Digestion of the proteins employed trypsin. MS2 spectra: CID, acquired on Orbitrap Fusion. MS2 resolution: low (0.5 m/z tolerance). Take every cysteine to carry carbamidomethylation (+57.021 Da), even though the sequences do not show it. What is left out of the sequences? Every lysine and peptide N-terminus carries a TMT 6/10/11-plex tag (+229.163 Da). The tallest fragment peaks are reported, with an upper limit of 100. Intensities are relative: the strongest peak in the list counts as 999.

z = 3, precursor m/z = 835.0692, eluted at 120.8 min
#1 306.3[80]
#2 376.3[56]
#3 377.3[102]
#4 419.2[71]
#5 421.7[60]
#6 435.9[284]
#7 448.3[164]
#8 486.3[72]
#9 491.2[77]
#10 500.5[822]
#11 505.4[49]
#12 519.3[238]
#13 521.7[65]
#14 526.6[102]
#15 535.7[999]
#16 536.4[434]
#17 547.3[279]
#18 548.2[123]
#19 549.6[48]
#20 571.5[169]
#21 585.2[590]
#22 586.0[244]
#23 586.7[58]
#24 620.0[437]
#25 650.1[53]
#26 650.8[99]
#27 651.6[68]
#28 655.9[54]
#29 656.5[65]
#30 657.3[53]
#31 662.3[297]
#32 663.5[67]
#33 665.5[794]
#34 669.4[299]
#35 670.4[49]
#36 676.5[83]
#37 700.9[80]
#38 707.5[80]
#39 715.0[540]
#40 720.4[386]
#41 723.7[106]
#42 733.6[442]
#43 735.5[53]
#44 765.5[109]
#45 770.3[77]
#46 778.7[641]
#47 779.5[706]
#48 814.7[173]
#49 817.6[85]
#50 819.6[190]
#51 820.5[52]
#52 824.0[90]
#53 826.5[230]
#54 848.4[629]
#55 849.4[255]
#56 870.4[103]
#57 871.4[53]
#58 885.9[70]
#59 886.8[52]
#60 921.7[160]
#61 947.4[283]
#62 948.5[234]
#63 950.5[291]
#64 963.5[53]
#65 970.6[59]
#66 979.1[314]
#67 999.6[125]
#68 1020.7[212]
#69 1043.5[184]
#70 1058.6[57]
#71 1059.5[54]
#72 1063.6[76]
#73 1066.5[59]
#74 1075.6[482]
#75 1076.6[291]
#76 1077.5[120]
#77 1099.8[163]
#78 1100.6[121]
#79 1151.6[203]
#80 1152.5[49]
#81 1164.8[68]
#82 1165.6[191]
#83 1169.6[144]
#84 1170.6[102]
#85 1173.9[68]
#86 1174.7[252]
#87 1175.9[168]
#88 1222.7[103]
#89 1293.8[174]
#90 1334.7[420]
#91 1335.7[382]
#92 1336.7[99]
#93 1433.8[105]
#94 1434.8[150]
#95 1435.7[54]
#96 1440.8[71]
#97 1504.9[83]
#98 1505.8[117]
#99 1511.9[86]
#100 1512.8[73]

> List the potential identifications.
- TTDADHEAVCVQVWNELMR 99%

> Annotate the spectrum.
y2 (306.3), y3 (419.2), b6(2+) (435.9), b7(2+) (500.5), a3 (519.3), b8(2+) (535.7), b3 (547.3), b9(2+) (585.2), y5 (662.3), y5+i (663.5), b10(2+) (665.5), b11(2+) (715.0), b5 (733.6), b12(2+) (778.7), y13(2+) (817.6), b13-H2O(2+) (819.6), y6 (848.4), y6+i (849.4), b6 (870.4), b6+i (871.4), y14(2+) (885.9), b14(2+) (921.7), y7 (947.4), y16(2+) (979.1), b7 (999.6), y8 (1075.6), y8+i (1076.6), b17(2+) (1099.8), b9-H2O (1151.6), b9-H2O+i (1152.5), b9 (1169.6), b9+i (1170.6), y9 (1174.7), y9+i (1175.9), y10 (1334.7), y10+i (1335.7), y11 (1433.8), y12 (1504.9)

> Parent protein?
methionine--tRNA ligase (PAPYR_783, A0ABQ8UUG6), residues 1113 to 1131.